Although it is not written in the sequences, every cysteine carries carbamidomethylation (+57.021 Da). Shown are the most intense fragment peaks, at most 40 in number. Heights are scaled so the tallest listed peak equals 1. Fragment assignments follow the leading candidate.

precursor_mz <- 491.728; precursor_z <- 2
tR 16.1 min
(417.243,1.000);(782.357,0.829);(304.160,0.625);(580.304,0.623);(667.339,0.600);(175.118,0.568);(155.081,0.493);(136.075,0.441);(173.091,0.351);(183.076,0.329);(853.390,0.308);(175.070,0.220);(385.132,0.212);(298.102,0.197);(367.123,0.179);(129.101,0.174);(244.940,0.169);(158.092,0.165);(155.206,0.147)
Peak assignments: imm(Y) 136.075, y1-17 158.092, a2 173.091, y1 175.118, b2-18 183.076, b3-18 298.102, y2 304.160, b4-18 385.132, y3 417.243, y4 580.304, y5 667.339, y6 782.357, y7 853.390
Candidate peptides:
1. EADSYIER: 0.99
Matched intensity: 82%; Backbone bonds with an ion: 7 of 7

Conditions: Peptides were generated by digestion with trypsin. Spectra were acquired by HCD fragmentation; the instrument was Orbitrap Exploris 480.